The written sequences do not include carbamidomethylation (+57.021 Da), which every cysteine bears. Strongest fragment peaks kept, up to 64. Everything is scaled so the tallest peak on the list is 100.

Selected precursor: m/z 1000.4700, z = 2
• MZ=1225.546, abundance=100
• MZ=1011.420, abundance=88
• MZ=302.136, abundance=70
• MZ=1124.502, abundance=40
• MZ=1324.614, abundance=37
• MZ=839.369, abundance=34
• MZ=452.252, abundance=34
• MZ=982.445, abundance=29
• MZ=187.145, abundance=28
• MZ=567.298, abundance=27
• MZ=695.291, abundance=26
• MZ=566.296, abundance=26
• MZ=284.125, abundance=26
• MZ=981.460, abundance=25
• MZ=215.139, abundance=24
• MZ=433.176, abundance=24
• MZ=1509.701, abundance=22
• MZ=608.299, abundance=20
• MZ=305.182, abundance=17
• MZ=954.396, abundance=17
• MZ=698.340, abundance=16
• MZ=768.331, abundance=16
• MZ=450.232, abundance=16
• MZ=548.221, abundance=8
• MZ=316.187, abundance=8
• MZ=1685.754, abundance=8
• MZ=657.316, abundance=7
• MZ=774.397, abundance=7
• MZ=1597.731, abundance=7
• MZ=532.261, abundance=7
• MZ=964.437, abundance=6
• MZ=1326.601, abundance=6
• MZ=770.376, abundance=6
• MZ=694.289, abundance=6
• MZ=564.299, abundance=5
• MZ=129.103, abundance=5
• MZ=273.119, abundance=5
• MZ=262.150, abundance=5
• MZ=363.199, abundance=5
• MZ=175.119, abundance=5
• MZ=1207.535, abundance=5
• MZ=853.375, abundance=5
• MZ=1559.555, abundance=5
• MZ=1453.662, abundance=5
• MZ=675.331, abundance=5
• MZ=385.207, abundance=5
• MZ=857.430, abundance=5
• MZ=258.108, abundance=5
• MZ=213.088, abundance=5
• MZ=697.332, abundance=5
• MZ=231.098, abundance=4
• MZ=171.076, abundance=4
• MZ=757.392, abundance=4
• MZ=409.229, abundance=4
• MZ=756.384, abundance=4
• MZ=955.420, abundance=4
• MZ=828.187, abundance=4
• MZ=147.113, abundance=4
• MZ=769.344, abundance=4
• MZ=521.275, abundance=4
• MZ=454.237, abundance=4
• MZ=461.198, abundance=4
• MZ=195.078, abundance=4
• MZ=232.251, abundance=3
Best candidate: TLTSSGQVTLGDACSASTSR selected as M+1 - 0.90
Molecular formula: C78H135N25O34S
Backbone bonds with an ion: 15 of 19
Protein match: Kinesin-like protein KIF21A (KIF21A, Q7Z4S6)
Protein's organism: Homo sapiens
Labelled peaks: 175.12 is y1; 262.15 is y2; 363.20 is y3; 450.23 is y4; 608.30 is y6; 768.33 is y7; 839.37 is y8; 954.40 is y9; 1011.42 is y10; 1124.50 is y11; 1225.55 is y12; 1324.61 is y13; 1509.70 is y15; 215.14 is b2; 316.19 is b3; 675.33 is b7; 774.40 is b8; 1207.54 is y12-H2O; 385.21 is b4-H2O; 657.32 is b7-H2O; 756.38 is b8-H2O; 857.43 is b9-H2O; 187.15 is a2; 273.12 is SGQ internal; 757.39 is b8-H2O 13C

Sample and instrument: The biological material was derived from Homo sapiens. Sample conditions: strain: HEK293T; material: cells; method: Q Exactive, data-dependent MS/MS. The sample was digested using trypsin. Fragmentation: HCD.